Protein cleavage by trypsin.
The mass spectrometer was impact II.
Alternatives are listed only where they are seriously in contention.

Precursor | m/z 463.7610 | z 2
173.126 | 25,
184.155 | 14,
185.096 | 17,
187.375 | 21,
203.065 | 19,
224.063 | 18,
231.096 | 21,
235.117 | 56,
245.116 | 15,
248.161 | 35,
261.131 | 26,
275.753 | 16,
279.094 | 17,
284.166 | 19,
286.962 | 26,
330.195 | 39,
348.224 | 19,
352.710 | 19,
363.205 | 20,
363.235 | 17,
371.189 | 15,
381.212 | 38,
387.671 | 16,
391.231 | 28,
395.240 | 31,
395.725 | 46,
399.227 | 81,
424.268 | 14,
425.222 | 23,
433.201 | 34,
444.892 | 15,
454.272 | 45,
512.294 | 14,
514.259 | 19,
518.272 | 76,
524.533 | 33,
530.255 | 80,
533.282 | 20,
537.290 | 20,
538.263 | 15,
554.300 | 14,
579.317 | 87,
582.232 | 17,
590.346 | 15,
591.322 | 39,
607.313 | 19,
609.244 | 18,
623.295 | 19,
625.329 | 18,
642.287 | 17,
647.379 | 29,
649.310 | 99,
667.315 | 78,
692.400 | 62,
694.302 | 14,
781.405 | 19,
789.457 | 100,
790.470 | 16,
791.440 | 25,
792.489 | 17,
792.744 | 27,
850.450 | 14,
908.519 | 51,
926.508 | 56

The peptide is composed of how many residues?
Peptide length = 8 residues.

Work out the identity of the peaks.
235.117 b2; 330.195 b3-H2O; 391.231 y3; 518.272 b5-H2O; 579.317 y5; 649.310 b6-H2O; 667.315 b6; 692.400 y6; 789.457 y7; 926.508 precursor

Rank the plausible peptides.
HPISTMIK
Posterior probability: 98%

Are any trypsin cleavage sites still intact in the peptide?
Zero missed sites.

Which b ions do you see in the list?
b2 and b6.

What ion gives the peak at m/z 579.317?
The peak at m/z 579.317 is assigned to y5, which represents the last 5 residues (STMIK), charge 1+.

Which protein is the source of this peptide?
L-lactate dehydrogenase A chain (Ldha, P04642), residues 271 to 278; the same sequence is also encoded elsewhere (other genes: 3).